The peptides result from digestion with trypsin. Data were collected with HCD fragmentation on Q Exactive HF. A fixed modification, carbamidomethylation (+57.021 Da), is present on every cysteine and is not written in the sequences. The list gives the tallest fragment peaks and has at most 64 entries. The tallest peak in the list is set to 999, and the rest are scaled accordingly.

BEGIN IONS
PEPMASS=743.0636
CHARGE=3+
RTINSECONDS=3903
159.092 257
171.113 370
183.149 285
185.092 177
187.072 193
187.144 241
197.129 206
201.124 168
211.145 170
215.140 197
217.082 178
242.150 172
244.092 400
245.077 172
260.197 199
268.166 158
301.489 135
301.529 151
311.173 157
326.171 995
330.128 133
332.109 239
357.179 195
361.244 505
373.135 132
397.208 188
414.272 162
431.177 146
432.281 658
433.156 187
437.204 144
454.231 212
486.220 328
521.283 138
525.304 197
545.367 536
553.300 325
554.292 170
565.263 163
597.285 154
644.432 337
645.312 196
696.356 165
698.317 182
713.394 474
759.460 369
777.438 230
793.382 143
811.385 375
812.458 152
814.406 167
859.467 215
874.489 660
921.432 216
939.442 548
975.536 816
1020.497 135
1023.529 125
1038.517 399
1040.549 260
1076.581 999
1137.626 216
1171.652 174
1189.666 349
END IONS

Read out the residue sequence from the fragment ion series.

Given a precursor m/z of 743.0636 and a charge of 3+, the neutral mass equals 2226.169 Da.

In the y series, reading runs from the C-terminus and begins at water plus a proton (19.018):
y2 260.197: +241.179 = a gap consistent with K + L/I
y3 361.244: +101.047 = T
y4 432.281: +71.037 = A
y5 545.367: +113.086 = L/I
y6 644.432: +99.065 = V
y7 759.460: +115.028 = D
y8 874.489: +115.029 = D
y9 975.536: +101.047 = T
y10 1076.581: +101.045 = T
y11 1189.666: +113.085 = L/I
The gap from the last y ion to the whole peptide (MH+) is 1037.51, which corresponds to a stretch that the mass alone does not identify

b series, read from the N-terminus, starting from a proton (1.007):
b2 171.113: +170.106 = a gap consistent with A + V, or G + L/I
b3 242.150: +71.037 = A
b4 357.179: +115.029 = D
b5 486.220: +129.041 = E
b7 696.356: +210.136 = a gap consistent with L/I + P
b8 811.385: +115.029 = D
b ion 939.442: +128.057 = a gap consistent with Q, or A + G
b ion 1038.517: +99.075 = V

From these steps alone: [gap 170.106]ADE[gap 210.136]D[gap 128.057]VLTTDDVLAT[gap 241.179]. Any L could be I.

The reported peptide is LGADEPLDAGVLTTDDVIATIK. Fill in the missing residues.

LG accounts for the 170.106 gap (calc. 170.106).
PL accounts for the 210.136 gap (calc. 210.137).
AG accounts for the 128.057 gap (calc. 128.059).
IK accounts for the 241.179 gap (calc. 241.179).
Whole peptide: calculated 2226.163 Da, measured 2226.169.

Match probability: 99%
Peak identities: 171.11 = b2 | 183.15 = internal-PL-CO | 187.07 = internal-AD | 187.14 = internal-LT-CO | 197.13 = internal-LT-H2O | 211.15 = internal-PL | 215.14 = internal-LT | 217.08 = internal-TD | 242.15 = b3 | 244.09 = internal-GAD | 245.08 = internal-DE | 260.20 = y2 | 326.17 = internal-PLD | 330.13 = internal-DDV | 332.11 = internal-TDD | 357.18 = b4 | 361.24 = y3 | 373.14 = internal-GADE | 397.21 = internal-PLDA | 414.27 = y4-H2O | 431.18 = internal-TDDV | 432.28 = y4 | 433.16 = internal-TTDD | 454.23 = internal-PLDAG | 486.22 = b5 | 545.37 = y5 | 553.30 = internal-PLDAGV | 565.26 = b6-H2O | 644.43 = y6 | 696.36 = b7 | 759.46 = y7 | 811.39 = b8 | 874.49 = y8 | 921.43 = b10-H2O | 939.44 = b10 | 975.54 = y9 | 1020.50 = b11-H2O | 1038.52 = b11 | 1076.58 = y10 | 1171.65 = y11-H2O | 1189.67 = y11